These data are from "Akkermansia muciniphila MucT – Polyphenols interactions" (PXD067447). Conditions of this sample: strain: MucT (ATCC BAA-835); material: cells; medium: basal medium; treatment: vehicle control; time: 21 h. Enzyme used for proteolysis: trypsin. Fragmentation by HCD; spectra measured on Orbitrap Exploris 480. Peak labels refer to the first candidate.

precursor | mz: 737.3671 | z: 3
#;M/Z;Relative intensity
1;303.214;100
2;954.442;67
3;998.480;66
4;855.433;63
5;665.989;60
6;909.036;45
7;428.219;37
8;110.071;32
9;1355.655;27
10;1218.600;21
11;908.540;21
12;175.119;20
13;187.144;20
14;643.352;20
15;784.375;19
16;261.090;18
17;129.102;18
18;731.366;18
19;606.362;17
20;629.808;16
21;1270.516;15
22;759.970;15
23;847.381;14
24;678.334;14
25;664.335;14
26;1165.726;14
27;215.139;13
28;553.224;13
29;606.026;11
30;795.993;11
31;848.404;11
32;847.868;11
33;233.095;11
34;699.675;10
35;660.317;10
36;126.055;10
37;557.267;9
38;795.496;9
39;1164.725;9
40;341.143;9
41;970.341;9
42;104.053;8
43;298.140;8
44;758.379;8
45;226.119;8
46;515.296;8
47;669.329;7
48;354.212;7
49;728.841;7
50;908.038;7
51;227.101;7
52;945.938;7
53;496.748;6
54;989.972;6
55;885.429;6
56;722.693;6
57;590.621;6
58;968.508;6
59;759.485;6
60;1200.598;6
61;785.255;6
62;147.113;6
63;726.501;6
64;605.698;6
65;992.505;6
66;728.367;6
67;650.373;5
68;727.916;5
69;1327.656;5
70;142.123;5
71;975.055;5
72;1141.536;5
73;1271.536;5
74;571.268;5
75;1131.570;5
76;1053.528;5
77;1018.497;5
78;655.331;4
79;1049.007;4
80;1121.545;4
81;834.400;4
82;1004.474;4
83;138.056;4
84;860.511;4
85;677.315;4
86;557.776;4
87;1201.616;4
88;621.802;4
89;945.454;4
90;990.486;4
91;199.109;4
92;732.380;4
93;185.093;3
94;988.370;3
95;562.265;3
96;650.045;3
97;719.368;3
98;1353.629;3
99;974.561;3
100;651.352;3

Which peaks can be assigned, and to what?
175.119 = y1 +R | 303.214 = y2 +K | 515.296 = y4 +PD | 643.352 = y5 +Q | 758.379 = y6 +D | 855.433 = y7 +P | 428.219 = y7(2+) | 496.748 = y8(2+) +H | 621.802 = y10(2+) +YS | 885.429 = y14(2+) | 998.480 = y16(2+) +PE | 665.989 = y16(3+) | 1049.007 = y17(2+) +T | 699.675 = y17(3+) | 215.139 = b2 +LT | 968.508 = b8 | 1131.570 = b9 +Y | 1218.600 = b10 +S | 1355.655 = b11 +H | 678.334 = b11(2+) | 784.375 = b13(2+) +PD | 848.404 = b14(2+) +Q | 954.442 = b16(2+) +PD | 1018.497 = b17(2+) +K | 1353.629 = y11-H2O | 677.315 = y11-H2O(2+) | 989.972 = y16-NH3(2+) | 557.776 = b9-NH3(2+) | 1200.598 = b10-H2O | 669.329 = b11-H2O(2+) | 945.938 = b16-NH3(2+) | 187.144 = a2 | 731.366 = prec-H2O(3+) | 199.109 = internal TP | 226.119 = internal QP | 227.101 = internal PE | 341.143 = internal PDQ | 553.224 = internal PDQPD | 110.071 = Imm-H

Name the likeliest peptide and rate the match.
LTPELREEYSHPDQPDKR
Probability: 0.99